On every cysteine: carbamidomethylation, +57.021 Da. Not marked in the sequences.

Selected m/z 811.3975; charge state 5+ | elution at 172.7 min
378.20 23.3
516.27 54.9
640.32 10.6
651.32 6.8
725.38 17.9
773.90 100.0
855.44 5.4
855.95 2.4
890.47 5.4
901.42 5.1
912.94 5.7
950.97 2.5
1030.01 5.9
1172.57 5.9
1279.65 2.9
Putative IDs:
1. TYLLQDEDGQITDAHSISAGLDYPGIGPEHAYLHEVK (possible)
Fragment matches: 378.20 [b3], 516.27 [y14³⁺], 640.32 [y11²⁺], 725.38 [y13²⁺], 773.90 [y14²⁺], 855.44 [y15²⁺], 912.94 [y16²⁺], 950.97 [b17²⁺], 1172.57 [b22²⁺], 1279.65 [y11]

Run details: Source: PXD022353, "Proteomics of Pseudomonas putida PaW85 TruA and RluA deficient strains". Taxonomy: Pseudomonas putida KT2440. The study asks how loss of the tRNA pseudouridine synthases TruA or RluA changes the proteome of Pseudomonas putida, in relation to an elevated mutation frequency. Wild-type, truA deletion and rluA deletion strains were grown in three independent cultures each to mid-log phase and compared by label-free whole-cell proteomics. Sample details: strain: PaW85 (KT2440 isogenic); material: whole cells; genotype: wild type; medium: M9 glucose + casamino acids; time: mid-log phase. Proteolysis was carried out with trypsin. Which instrument? LTQ Orbitrap XL.